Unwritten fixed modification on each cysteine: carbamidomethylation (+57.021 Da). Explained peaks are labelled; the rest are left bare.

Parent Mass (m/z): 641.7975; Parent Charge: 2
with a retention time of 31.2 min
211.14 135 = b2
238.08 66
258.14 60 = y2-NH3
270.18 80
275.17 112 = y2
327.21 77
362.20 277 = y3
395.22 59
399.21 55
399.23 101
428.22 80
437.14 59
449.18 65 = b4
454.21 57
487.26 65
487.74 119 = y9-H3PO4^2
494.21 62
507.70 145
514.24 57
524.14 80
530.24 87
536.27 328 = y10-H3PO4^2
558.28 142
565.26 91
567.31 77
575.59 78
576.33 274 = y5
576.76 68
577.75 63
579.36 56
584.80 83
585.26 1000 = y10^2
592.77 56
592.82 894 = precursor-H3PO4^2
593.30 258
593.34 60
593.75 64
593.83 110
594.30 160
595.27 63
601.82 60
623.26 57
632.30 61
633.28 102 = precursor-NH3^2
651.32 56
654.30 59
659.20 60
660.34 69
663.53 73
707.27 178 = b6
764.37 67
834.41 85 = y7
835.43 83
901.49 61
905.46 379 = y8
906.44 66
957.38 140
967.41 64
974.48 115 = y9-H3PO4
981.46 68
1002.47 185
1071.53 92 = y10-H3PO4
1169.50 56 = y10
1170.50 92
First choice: LPS[Phospho]AEETLSQK
Assignment confidence: confident, 99%
Precursor error: -3.8 ppm
Share of listed intensity explained: 52%
Backbone bonds with an ion: 7 of 10
Observed mass: 1281.580 Da
Order not fixed by the main ion series: T7-L8, Q10-K11

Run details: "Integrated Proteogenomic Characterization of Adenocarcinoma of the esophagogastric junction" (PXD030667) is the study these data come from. The sample was obtained from Homo sapiens. Protease used: trypsin. The instrument in this experiment was autoflex.